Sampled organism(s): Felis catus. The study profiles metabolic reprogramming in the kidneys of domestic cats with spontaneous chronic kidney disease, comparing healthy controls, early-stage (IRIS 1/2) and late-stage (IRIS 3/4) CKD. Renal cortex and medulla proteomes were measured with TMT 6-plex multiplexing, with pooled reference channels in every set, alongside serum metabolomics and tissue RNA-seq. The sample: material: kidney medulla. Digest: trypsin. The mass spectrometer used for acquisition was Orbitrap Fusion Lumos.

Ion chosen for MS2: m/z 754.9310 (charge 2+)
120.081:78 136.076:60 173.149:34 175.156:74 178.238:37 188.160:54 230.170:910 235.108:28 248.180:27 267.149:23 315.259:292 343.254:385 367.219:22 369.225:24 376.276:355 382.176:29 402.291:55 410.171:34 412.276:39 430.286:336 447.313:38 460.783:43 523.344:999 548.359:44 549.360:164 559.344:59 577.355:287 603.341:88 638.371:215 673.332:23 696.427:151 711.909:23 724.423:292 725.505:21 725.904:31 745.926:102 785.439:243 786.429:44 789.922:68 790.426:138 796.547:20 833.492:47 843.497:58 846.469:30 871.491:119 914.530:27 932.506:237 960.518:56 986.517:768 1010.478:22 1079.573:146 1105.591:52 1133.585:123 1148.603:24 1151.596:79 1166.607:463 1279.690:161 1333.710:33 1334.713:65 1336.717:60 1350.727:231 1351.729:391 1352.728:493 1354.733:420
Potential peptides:
1) (tmt)-LSFFFDFK(tmt) (very strong, 99%)
Modified residues: a TMT 6/10/11-plex tag on the N-terminus and a TMT 6/10/11-plex tag on K8
Bond coverage: 7 of 7
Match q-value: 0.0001
Protein match: Fatty acid synthase (FASN, A0ABI7YDG3)
Position in protein: 297-304
Neutral mass: 1507.847 Da
Stretches of unproven order: none
Ion assignments:
m/z 120.08: immonium F
m/z 230.17: whole tag
m/z 235.11: internal SF
m/z 315.26: a1
m/z 343.25: b1
m/z 376.28: y1
m/z 382.18: internal SFF
m/z 402.29: a2
m/z 410.17: internal FFD
m/z 412.28: b2-H2O
m/z 430.29: b2
m/z 523.34: y2
m/z 549.36: a3
m/z 559.34: b3-H2O
m/z 577.36: b3
m/z 638.37: y3
m/z 696.43: a4
m/z 724.42: b4
m/z 745.93: prec-H2O(2+)
m/z 785.44: y4
m/z 843.50: a5
m/z 871.49: b5
m/z 932.51: y5
m/z 986.52: b6
m/z 1079.57: y6
m/z 1105.59: a7
m/z 1133.59: b7
m/z 1148.60: y7-H2O
m/z 1166.61: y7